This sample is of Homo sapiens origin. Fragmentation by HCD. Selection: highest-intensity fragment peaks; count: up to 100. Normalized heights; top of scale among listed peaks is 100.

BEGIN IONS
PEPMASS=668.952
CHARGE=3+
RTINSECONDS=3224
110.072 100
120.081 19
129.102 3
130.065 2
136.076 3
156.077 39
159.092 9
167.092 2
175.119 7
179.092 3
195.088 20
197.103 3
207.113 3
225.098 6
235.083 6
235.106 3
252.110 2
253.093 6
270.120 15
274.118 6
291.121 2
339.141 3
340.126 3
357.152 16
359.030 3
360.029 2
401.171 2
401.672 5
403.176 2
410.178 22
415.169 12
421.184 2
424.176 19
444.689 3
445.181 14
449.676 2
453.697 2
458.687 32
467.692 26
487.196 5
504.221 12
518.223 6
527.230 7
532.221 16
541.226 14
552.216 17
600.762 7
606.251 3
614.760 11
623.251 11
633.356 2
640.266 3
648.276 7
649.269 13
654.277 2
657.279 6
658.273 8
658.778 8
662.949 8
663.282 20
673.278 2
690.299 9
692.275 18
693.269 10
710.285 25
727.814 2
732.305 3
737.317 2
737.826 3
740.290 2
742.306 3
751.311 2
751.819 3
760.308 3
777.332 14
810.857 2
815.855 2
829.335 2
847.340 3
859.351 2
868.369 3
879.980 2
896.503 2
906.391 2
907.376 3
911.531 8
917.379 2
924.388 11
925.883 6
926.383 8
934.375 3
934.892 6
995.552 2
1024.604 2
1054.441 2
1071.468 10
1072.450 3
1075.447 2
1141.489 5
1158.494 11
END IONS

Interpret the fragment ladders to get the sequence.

The precursor sits at m/z 668.952 with charge 3+, so the neutral mass is 2003.834 Da.

Reading the y ions from the C-terminus, with water plus a proton (19.018) as the start:
y1 156.077: +137.059 = H
y2 270.120: +114.043 = N
y3 357.152: +87.032 = S
y4 504.221: +147.069 = F
y5 690.299: +186.078 = W
y6 777.332: +87.033 = S
y8 1071.468: +294.136 = a gap consistent with F + F
y9 1158.494: +87.026 = S
Whole peptide (MH+) minus the last y ion: 846.35 = a gap of unknown composition

b ladder as read from the N-terminus, with a proton (1.007) as the base:
b2 195.088: +194.081 = a gap that could be G + H
b 552.216: +357.128 = a gap of unknown composition
b 623.251: +71.035 = A
b 710.285: +87.034 = S
b 847.340: +137.055 = H
b 934.375: +87.035 = S

From these steps alone: [gap 194.081][gap 357.128]ASHS[gap 294.136]SWFSNH.

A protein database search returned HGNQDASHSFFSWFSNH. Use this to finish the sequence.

194.081: HG, 194.080 by calculation
357.128: NQD, 357.128 by calculation
294.136: FF, 294.137 by calculation
The whole peptide comes to 2003.830 Da, against 2003.834 measured.

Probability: 0.99
Ion assignments:
110.072: immonium H
120.081: immonium F
156.077: y1
159.092: immonium W
167.092: a2
195.088: b2
197.103: int SH-CO
207.113: int SF-CO
225.098: int SH
235.106: int SF
252.110: y2-H2O
253.093: y2-NH3
270.120: y2
274.118: int SW
291.121: b3-H2O
339.141: y3-H2O
340.126: y3-NH3
357.152: y3
403.176: int FSW-H2O
415.169: b8-H2O 2+
421.184: int FSW
424.176: b8 2+
453.697: y7-H2O 2+
458.687: b9-H2O 2+
467.692: b9 2+
487.196: y4-NH3
504.221: y4
527.230: y8-H2O 2+
532.221: b10-H2O 2+
541.226: b10 2+
552.216: b5
606.251: b11-NH3 2+
614.760: b11 2+
623.251: b6
649.269: b12-H2O 2+
658.273: b12 2+
658.778: b12 2+ M+1
662.949: p-H2O 3+
663.282: p-H2O 3+ M+1
673.278: y5-NH3
690.299: y5
692.275: b7-H2O
710.285: b7
742.306: b13-H2O 2+
751.311: b13 2+
751.819: b13 2+ M+1
760.308: y6-NH3
777.332: y6
829.335: b8-H2O
847.340: b8
868.369: b15 2+
906.391: y7-H2O
907.376: y7-NH3
925.883: y16-NH3 2+
926.383: y16-NH3 2+ M+1
934.375: b9
1054.441: y8-NH3
1071.468: y8
1158.494: y9